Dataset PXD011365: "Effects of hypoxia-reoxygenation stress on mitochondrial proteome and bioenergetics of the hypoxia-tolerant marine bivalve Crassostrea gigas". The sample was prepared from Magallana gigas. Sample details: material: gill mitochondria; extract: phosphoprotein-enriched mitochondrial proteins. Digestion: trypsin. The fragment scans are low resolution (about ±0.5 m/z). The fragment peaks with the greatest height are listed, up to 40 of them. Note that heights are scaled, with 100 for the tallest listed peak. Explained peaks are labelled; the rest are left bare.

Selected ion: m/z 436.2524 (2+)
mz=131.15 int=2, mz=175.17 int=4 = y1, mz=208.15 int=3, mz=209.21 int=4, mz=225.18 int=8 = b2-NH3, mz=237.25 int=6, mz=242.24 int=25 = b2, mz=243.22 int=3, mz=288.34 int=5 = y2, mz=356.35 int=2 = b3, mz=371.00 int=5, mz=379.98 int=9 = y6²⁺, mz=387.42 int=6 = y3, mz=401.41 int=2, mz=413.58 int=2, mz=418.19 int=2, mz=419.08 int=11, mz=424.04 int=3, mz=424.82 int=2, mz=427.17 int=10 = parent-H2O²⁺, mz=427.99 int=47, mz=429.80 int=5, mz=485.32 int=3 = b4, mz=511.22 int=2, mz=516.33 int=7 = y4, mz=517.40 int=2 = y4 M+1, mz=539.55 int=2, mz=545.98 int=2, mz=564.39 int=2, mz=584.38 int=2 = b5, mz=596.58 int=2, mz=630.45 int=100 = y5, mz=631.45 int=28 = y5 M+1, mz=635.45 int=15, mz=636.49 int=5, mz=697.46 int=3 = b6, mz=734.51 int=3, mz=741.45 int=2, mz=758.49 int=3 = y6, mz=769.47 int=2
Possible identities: {"LQNEVLR": "99%"}
Modified residues: none
Error: -2.4 ppm
Explained intensity: 62%
Cleavages seen: 6 of 6